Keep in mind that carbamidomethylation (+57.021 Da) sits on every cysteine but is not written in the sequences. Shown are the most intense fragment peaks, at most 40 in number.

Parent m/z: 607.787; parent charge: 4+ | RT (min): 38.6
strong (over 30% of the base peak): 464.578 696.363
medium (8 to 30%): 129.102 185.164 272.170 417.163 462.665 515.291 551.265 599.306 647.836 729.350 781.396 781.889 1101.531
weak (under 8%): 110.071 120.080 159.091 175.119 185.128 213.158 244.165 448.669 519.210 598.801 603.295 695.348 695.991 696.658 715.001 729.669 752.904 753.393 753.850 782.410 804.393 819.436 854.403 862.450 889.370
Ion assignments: y1 +R at 175.119, y11^2 at 647.836, y12^2 +P at 696.363, y12^3 at 464.578, y13^2 +L at 752.904, b7^2 at 462.665, b8^2 +L at 519.210, internal-LA at 185.128, H immonium at 110.071, F immonium at 120.080
Call: MHHTCPCLPGLACLRTSFNR [uncertain, 60%]; alternatively other [uncertain, 40%]

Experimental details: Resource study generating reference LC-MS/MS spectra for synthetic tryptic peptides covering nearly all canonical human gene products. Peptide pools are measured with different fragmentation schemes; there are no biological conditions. Sample conditions: run type: standard. How were the ions fragmented? By HCD. The peptides are synthetic standards.